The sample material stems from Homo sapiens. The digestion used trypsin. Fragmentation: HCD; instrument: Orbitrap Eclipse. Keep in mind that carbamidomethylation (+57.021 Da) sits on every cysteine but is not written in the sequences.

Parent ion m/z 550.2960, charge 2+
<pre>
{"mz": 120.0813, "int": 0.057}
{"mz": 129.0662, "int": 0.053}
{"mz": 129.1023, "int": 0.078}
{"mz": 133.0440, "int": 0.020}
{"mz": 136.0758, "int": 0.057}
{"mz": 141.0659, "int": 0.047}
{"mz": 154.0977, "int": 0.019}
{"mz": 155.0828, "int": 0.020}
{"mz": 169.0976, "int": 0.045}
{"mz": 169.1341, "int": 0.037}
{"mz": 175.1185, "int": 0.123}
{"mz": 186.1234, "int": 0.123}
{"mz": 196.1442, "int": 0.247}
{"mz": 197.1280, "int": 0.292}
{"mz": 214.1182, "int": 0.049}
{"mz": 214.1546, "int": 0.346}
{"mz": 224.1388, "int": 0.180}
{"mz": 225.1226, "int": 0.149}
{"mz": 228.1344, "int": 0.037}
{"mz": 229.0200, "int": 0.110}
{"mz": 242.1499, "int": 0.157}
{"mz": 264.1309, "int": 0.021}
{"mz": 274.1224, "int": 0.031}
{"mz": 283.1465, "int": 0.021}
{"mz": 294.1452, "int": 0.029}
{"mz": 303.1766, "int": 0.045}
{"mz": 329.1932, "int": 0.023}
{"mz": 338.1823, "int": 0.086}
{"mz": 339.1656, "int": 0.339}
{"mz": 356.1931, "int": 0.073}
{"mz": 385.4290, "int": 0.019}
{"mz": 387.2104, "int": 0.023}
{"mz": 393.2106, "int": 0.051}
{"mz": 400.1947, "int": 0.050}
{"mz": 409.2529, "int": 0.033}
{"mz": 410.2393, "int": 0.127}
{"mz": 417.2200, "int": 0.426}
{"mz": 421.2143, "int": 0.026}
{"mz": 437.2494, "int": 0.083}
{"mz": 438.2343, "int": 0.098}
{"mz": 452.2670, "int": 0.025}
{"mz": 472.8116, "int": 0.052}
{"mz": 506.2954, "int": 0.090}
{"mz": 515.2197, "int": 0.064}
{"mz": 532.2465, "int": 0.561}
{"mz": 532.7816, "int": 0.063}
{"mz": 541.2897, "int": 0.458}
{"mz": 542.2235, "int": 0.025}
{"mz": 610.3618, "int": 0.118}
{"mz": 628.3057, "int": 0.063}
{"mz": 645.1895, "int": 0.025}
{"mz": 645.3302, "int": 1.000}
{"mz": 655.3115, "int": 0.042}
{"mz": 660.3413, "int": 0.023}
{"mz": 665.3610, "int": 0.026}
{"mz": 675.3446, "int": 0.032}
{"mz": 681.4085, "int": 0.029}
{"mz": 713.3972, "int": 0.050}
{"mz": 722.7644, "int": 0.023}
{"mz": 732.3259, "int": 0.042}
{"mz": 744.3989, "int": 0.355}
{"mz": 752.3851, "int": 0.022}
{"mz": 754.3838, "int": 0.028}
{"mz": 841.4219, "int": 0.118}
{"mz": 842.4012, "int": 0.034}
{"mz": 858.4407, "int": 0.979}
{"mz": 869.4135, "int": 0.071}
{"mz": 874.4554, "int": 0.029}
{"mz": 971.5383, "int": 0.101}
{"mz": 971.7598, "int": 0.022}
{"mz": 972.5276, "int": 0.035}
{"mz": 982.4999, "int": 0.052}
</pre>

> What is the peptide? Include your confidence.
#1 QLNVIDNQR, 99%

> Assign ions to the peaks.
y1: 175.1185
NV-CO internal: 186.1234
NV internal: 214.1182
a2: 214.1546
b2-H2O: 224.1388
b2-NH3: 225.1226
LN internal: 228.1344
b2: 242.1499
y2: 303.1766
b3-H2O: 338.1823
b3-NH3: 339.1656
b3: 356.1931
y3-NH3: 400.1947
y3: 417.2200
y7-NH3++: 421.2143
b4-H2O: 437.2494
b4-NH3: 438.2343
y4-NH3: 515.2197
y4: 532.2465
precursor-H2O++: 541.2897
y5-NH3: 628.3057
y5: 645.3302
b6-H2O: 665.3610
y6: 744.3989
y7-NH3: 841.4219
y7: 858.4407

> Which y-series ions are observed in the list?
y1, y2, y3, y4, y5, y6 and y7.